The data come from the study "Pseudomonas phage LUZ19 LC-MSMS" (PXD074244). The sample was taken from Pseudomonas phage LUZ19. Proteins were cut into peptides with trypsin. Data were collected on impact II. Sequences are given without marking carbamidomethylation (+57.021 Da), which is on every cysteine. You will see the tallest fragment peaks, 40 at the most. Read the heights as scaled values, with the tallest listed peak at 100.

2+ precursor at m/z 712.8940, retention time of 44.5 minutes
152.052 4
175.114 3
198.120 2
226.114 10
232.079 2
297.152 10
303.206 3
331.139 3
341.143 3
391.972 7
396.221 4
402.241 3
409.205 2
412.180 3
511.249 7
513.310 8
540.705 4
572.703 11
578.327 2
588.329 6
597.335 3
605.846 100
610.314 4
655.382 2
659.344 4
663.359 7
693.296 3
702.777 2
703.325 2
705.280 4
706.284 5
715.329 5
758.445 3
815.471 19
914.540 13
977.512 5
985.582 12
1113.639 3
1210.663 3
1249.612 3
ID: VDPQAVGNEVLKR
Match confidence: firm, 99%
Modifications: none; Monoisotopic mass: 1423.7783 Da; Precursor error: -3.4 ppm; Intensity explained: 63%; Protein: Internal virion protein (gp36, A9J7C3); Taxon: Pseudomonas phage; Observed mass: 1423.773 Da; Order taken from the database: N8-R13
Fragment matches:
y6+: 758.45
y7+: 815.47
y8+: 914.54
y9+: 985.58
y10+: 1113.64
y11++: 605.85
y12++: 663.36
b5+: 511.25
b6+: 610.31
y11-NH3++: 597.34
PQA internal: 297.15
DPQ internal: 341.14
PQAV internal: 396.22
DPQA internal: 412.18